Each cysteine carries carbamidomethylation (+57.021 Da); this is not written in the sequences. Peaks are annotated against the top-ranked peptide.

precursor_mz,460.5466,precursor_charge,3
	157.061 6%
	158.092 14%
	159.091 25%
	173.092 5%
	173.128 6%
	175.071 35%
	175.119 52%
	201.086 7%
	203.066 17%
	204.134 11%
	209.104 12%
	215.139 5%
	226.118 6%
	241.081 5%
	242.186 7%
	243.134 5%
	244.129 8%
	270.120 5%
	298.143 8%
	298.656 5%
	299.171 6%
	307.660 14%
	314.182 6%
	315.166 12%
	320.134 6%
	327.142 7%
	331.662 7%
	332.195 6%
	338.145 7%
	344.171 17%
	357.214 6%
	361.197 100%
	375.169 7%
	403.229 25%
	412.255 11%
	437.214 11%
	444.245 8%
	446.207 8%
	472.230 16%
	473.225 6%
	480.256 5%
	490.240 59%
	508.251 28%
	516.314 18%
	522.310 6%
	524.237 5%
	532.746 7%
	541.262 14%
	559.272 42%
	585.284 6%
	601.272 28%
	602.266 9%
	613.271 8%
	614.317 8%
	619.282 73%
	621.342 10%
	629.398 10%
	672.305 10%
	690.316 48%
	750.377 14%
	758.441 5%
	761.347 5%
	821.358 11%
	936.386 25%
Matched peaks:
175.12: y1
361.20: y2
490.24: y3
619.28: y4
821.36: y6
936.39: y7
532.75: y8²⁺
203.07: b2
444.25: b4
559.27: b5
690.32: b6
761.35: b7
158.09: y1-NH3
344.17: y2-NH3
472.23: y3-H2O
601.27: y4-H2O
541.26: b5-H2O
672.31: b6-H2O
175.07: a2
173.09: int(AE-CO)
201.09: int(AE)
242.19: int(LK)
244.13: int(KD)
357.21: int(LKD)
375.17: int(KDM)
446.21: int(KDMA)
159.09: imm W
Likeliest peptide: DSLKDMAEEWR
Match probability: 99%
Explained intensity: 67%
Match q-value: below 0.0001
From protein: Elongation factor G (fusA, Q5LMR4)
Protein positions: 213-223
Species: Ruegeria pomeroyi

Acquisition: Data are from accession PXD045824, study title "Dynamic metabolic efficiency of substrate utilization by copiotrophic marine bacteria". Species in the dataset: Alteromonas macleodii and Ruegeria pomeroyi DSS-3. Sample conditions: strain: DSS-3; material: cells; medium: acetate. The sample was digested using trypsin. Acquisition was done on Orbitrap Fusion.